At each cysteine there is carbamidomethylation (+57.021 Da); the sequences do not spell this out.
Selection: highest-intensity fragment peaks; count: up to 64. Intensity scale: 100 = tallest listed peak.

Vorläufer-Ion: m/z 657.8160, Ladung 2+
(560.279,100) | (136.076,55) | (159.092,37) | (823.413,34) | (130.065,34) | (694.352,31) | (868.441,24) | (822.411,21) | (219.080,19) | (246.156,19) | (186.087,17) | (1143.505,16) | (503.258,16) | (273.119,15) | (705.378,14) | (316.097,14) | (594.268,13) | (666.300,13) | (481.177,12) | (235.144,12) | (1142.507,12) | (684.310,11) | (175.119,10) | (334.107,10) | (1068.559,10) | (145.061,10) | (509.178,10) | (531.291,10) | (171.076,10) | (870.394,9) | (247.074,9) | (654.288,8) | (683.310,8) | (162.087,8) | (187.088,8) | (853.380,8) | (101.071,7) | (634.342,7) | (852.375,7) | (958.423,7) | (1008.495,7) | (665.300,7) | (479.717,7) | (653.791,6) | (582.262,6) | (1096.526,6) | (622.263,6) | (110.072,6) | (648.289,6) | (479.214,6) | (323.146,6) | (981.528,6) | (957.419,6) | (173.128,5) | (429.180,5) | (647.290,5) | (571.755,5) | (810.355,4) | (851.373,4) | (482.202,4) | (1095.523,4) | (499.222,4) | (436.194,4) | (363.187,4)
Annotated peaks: y3 363.187 | y6 634.342 | y7 705.378 | y8 868.441 | y9 981.528 | y10 1068.559 | b2 247.074 | b3 334.107 | b3-H2O 316.097 | b4-H2O 429.180 | a2 219.080 | imm(Y) 136.076
Likeliest peptide: DMSLYASLASEK - confident
Modifications: none
Elemental formula: C56H91N13O21S
Monoisotopic mass: 1313.6173 Da
Matched intensity: 21%
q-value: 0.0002
Protein match: Microtubule-associated protein 1B (Map1b, P15205)
Location: 1751-1762
Order not shown by the fragments: D1-M2, S7-A9, S10-K12

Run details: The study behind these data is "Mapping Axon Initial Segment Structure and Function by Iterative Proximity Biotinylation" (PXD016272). Biological source: Rattus norvegicus. Enzyme used for proteolysis: trypsin. Ions fragmented via HCD.